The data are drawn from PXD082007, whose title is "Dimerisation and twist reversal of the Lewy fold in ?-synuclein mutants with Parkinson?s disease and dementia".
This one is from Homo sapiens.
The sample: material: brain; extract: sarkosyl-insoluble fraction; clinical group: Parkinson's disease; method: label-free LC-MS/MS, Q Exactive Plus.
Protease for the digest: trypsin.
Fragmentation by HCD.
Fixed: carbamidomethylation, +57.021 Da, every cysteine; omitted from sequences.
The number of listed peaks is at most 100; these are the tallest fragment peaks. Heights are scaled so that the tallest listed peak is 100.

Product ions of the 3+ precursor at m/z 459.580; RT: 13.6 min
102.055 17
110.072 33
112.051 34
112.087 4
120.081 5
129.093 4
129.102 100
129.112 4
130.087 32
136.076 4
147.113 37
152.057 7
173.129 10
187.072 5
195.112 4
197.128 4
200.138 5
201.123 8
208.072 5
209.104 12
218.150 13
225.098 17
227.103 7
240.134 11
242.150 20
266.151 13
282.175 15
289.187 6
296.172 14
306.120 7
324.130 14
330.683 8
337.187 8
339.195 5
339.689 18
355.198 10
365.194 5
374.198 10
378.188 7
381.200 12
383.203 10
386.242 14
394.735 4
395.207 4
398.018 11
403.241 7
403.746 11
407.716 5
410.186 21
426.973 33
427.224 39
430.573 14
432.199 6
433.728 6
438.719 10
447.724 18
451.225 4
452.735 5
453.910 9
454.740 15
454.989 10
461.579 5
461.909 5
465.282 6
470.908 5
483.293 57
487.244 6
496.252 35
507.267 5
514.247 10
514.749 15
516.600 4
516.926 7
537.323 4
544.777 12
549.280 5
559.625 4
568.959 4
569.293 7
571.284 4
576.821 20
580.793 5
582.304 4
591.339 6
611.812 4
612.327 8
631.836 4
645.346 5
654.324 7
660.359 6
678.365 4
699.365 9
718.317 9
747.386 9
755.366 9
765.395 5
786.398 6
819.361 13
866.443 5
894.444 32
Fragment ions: 147.113 = y1+ +K, 218.150 = y2+ +A, 289.187 = y3+ +A, 386.242 = y4+ +P, 483.293 = y5+ +P, 242.150 = y5++, 612.327 = y6+ +E, 699.365 = y7+ +S, 786.398 = y8+ +S, 576.821 = y11++ +RPL, 645.346 = y12++ +H, 430.573 = y12+++, 225.098 = b2+ +SH, 381.200 = b3+ +R, 591.339 = b5+ +PL, 296.172 = b5++, 678.365 = b6+ +S, 339.689 = b6++, 765.395 = b7+ +S, 383.203 = b7++, 894.444 = b8+ +E, 447.724 = b8++, 496.252 = b9++ +P, 544.777 = b10++ +P, 129.102 = y1-H2O+, 130.087 = y1-NH3+, 200.138 = y2-H2O+, 201.123 = y2-NH3+, 660.359 = b6-H2O+, 330.683 = b6-H2O++, 747.386 = b7-H2O+, 374.198 = b7-H2O++, 438.719 = b8-H2O++, 487.244 = b9-H2O++, 571.284 = b11-H2O++, 866.443 = a8+, 453.910 = precursor-NH3+++, 195.112 = internal PP, 227.103 = internal EP, 240.134 = internal PAA, 266.151 = internal PPA, 337.187 = internal PPAA, 514.247 = internal PLSSE, 102.055 = immonium E, 110.072 = immonium H, 112.087 = immonium R-NH3, 129.112 = immonium R
Putative IDs:
  SHRPLSSEPPAAK | 99%
Modified residues: none | Calculated monoisotopic mass: 1375.7208 Da | Intensity explained: 61% | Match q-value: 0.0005 | Precursor neutral mass: 1375.718 Da | Peptide ends: one end was not made by the enzyme